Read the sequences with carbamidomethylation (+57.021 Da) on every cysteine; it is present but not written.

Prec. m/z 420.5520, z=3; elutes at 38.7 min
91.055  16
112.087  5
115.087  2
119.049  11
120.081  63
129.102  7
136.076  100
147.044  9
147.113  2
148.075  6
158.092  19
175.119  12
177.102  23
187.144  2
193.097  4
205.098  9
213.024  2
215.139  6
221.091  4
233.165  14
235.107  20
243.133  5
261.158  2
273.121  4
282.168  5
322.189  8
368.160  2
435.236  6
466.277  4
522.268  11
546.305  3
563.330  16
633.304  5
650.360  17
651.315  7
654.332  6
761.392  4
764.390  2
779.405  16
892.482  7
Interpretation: YGFIESPYRK - very strong, 99%
Formula: C60H86N14O16 | Monoisotopic mass: 1258.6346 Da | Precursor mass error: -0.4 ppm | Bond coverage: 7 of 9 | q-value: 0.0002
Peaks accounted for: 147.11 = y1 | 466.28 = y3 | 563.33 = y4 | 282.17 = y4^2 | 650.36 = y5 | 779.41 = y6 | 892.48 = y7 | 221.09 = b2 | 368.16 = b3 | 129.10 = y1-18 | 546.31 = y4-17 | 761.39 = y6-18 | 193.10 = a2 | 177.10 = int. GF-28 | 205.10 = int. GF | 215.14 = int. IE-28 | 233.17 = int. FI-28 | 243.13 = int. IE | 261.16 = int. FI | 112.09 = imm R-17 | 120.08 = imm F | 136.08 = imm Y

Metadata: Origin (species): Hyphomicrobium sp. MC8b. The sample: strain: MC8b; material: cells; medium: mineral minimal medium; time: exponential phase; genome: PRJEB40967. enzyme=trypsin. Instrument used: Q Exactive HF.